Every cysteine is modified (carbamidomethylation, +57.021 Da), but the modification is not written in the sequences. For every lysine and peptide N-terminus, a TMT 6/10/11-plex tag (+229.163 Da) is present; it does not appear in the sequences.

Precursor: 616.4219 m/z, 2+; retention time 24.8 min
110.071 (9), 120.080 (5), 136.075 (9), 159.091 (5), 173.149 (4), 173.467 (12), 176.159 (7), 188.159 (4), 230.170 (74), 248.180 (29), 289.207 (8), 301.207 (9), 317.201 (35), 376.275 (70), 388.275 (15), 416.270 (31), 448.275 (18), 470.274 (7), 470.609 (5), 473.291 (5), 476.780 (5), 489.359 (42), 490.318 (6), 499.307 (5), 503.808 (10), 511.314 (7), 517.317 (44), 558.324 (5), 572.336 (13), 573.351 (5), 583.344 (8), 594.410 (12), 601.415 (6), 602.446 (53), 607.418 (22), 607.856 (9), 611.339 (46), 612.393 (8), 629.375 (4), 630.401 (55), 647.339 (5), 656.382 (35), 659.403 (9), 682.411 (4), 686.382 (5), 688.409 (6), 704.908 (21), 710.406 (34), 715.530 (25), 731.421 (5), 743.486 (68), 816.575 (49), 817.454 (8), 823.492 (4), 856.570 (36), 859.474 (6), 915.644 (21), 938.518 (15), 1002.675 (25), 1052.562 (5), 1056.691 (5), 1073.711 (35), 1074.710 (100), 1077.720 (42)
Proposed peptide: SVTILIK
Conf.: almost certain
Other candidates: -
Protein: T-complex protein 1 subunit zeta (CTHT_0019120, G0S2Z9) | Organism: Chaetomium thermophilum | Precursor neutral mass: 1230.829 Da
Ions assigned:
230.17 → intact tag
289.21 → a1
317.20 → b1
376.28 → y1
388.28 → a2
416.27 → b2
489.36 → y2
499.31 → b3-H2O
517.32 → b3
602.45 → y3
607.42 → prec-H2O(2+)
612.39 → b4-H2O
630.40 → b4
715.53 → y4
743.49 → b5
816.58 → y5
856.57 → b6
915.64 → y6

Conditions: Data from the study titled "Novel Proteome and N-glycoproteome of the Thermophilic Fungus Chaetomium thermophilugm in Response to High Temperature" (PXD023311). Sample origin: Thermochaetoides thermophila. The sample: strain: CGMCC 3.17990; material: mycelium; medium: CCM medium; time: 3 days growth; temperature: 30, 50 and 55 °C mixed in one TMT set; fraction: 10. The proteins had been digested by trypsin. Instrument = Q Exactive Plus; fragmentation = HCD.